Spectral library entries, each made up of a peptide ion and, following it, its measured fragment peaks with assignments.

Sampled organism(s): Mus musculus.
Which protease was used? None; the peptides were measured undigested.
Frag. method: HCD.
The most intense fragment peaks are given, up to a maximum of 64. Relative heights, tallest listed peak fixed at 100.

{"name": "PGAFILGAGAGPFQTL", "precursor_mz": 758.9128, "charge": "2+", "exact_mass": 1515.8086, "msms": {"120.081": [18, "imm F"],"127.087": [7, "a2"],"129.103": 8,"132.102": [19, "y1"],"136.076": 7,"155.082": [26, "b2"],"172.108": 7,"179.049": 11,"184.074": 18,"184.170": 19,"187.145": 10,"212.103": [10, "internal-QT-H2O"],"213.087": 7,"215.140": [12, "y2-H2O"],"215.176": 9,"217.134": [16, "internal-PF-CO"],"226.119": [55, "b3"],"228.208": 11,"230.114": [8, "internal-QT"],"233.150": [61, "y2"],"242.187": 6,"245.129": [11, "internal-PF"],"274.156": 6,"276.135": [9, "internal-FQ"],"302.151": [10, "internal-GPF"],"308.092": 9,"319.177": 7,"325.188": 7,"326.172": 9,"341.248": 6,"343.198": [19, "y3-H2O"],"345.193": [39, "a4"],"358.260": 7,"361.209": [8, "y3"],"373.188": [100, "b4"],"402.215": 7,"430.210": [25, "internal-GPFQ"],"458.277": [28, "a5"],"486.272": [54, "b5"],"501.247": 7,"513.247": 7,"531.258": 7,"540.258": 10,"543.294": 6,"558.269": 12,"571.362": [14, "a6"],"587.320": [6, "y5-H2O"],"599.357": [29, "b6"],"605.331": [10, "y5"],"614.331": 11,"644.341": [7, "y6-H2O"],"656.378": [7, "b7"],"662.352": [11, "y6"],"686.327": 7,"699.420": [6, "a8"],"727.415": [17, "b8"],"784.437": [7, "b9"],"790.411": [9, "y8"],"799.411": 7,"855.474": [9, "b10"],"894.486": [10, "b11-H2O"],"900.460": [6, "y10-H2O"],"912.496": [19, "b11"],"1156.618": [6, "b13"]}}
Assignment confidence: very high

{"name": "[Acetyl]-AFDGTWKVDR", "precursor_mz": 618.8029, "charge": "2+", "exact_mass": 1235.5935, "msms": {"110.072": 8,"116.071": 7,"117.092": 29,"120.081": [100, "imm F"],"129.103": 34,"130.050": 17,"132.045": 7,"133.086": 39,"136.076": 8,"145.061": 22,"148.043": 7,"150.055": 20,"151.112": 6,"159.092": [9, "imm W"],"161.118": 7,"162.022": 25,"175.119": [32, "y1"],"177.033": 18,"177.113": 12,"179.049": 84,"181.045": 6,"183.150": 8,"184.074": 32,"184.170": 15,"191.103": 10,"202.083": 11,"211.145": 10,"226.119": 6,"228.135": 7,"231.170": 6,"233.060": 22,"233.154": 6,"235.108": 6,"260.197": 6,"261.123": [10, "b2"],"263.103": 22,"274.104": [6, "internal-DGT"],"275.165": 9,"283.177": 9,"290.147": [9, "y2"],"293.175": 12,"301.151": 6,"308.092": 69,"310.087": 6,"320.125": [9, "internal-FDG"],"331.126": 7,"376.151": [7, "b3"],"389.215": [15, "y3"],"391.253": 6,"414.272": 6,"422.228": [10, "y7-H2O 2+"],"431.234": [31, "y7 2+"],"433.173": [6, "b4"],"488.747": [10, "y8 2+"],"489.193": 7,"517.311": [19, "y4"],"562.282": [23, "y9 2+"],"609.800": [9, "p-H2O 2+"],"703.390": [22, "y5"],"709.869": 7,"804.438": [8, "y6"],"861.460": [22, "y7"],"976.487": [22, "y8"],"1005.466": 6}}
Assignment confidence: very high

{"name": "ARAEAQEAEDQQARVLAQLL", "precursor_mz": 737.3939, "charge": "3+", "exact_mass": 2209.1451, "msms": {"101.072": [16, "imm Q"],"102.056": [7, "imm E"],"110.072": 13,"120.081": 19,"129.103": 19,"130.065": 27,"132.102": [30, "y1"],"136.076": 11,"143.118": 14,"159.092": 35,"171.113": 12,"189.124": 25,"197.129": 4,"200.103": [19, "internal-AQ"],"214.155": [4, "internal-QL-CO"],"215.139": 7,"228.098": 5,"228.135": 10,"242.150": [5, "internal-QL"],"244.093": [4, "internal-DQ"],"245.186": [35, "y2"],"272.176": 4,"302.208": 12,"313.187": [9, "internal-LAQ"],"315.166": 4,"355.234": [7, "y3-H2O"],"378.686": [8, "b7 2+"],"414.204": [5, "b8 2+"],"518.914": 11,"563.758": 5,"564.248": 7,"572.763": 30,"577.755": 7,"586.760": 9,"627.321": [6, "b6"],"693.691": 5,"726.880": 4,"734.545": 5,"734.713": 6,"756.363": [10, "b7"],"777.867": [16, "b14 2+"],"785.358": 4,"813.404": 6,"827.401": [32, "b8"],"869.946": 7,"883.943": [38, "b16 2+"],"899.402": 5,"902.440": 4,"905.464": 8,"913.463": 4,"919.462": [41, "b17 2+"],"956.444": [6, "b9"],"968.423": 6,"969.493": 18,"983.491": [100, "b18 2+"],"986.433": 13,"1026.036": 6,"1040.034": [11, "b19 2+"],"1071.472": [10, "b10"],"1144.517": 5,"1154.502": 14,"1156.539": 4,"1172.513": 26,"1285.598": 5}}
Assignment confidence: very high

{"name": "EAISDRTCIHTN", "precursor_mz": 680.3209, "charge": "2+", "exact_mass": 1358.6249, "msms": {"110.072": [100, "imm H"],"129.103": 12,"130.050": 4,"133.061": [13, "y1"],"136.062": 2,"138.055": 3,"145.061": 9,"147.077": 2,"155.082": 4,"156.077": 4,"162.022": 3,"173.092": [12, "a2"],"177.033": 3,"179.049": 8,"183.077": [7, "b2-H2O"],"199.072": 4,"201.087": [24, "b2"],"204.087": 3,"216.098": [5, "y2-H2O"],"217.082": [14, "y2-NH3"],"233.059": 3,"234.109": [36, "y2"],"239.114": [13, "internal-HT"],"251.070": 3,"251.151": [3, "internal-IH"],"268.166": 4,"285.156": 3,"296.161": [3, "b3-H2O"],"308.091": 10,"314.171": [3, "b3"],"336.131": 3,"353.157": [20, "y3-H2O"],"354.141": [3, "y3-NH3"],"371.168": [17, "y3"],"413.704": [3, "y7-H2O 2+"],"422.709": [3, "y7 2+"],"540.767": 10,"549.773": 21,"554.765": [5, "b10-H2O 2+"],"563.770": [34, "b10 2+"],"571.275": [3, "y10-H2O 2+"],"572.775": 2,"580.281": [4, "y10 2+"],"591.291": 10,"592.281": 6,"600.297": 5,"605.289": [13, "b11-H2O 2+"],"614.294": [32, "b11 2+"],"623.299": 7,"653.796": 5,"662.310": 14,"662.803": 17,"671.316": [70, "p-H2O 2+"],"844.411": [3, "y7"],"858.379": [2, "b8-H2O"],"876.389": [10, "b8"],"943.467": 3,"961.479": [17, "a9"],"971.463": [8, "b9-H2O"],"989.474": [51, "b9"],"1029.443": [4, "y9-NH3"],"1046.469": [7, "y9"],"1098.538": [3, "a10"],"1126.533": [14, "b10"]}}
Assignment confidence: very high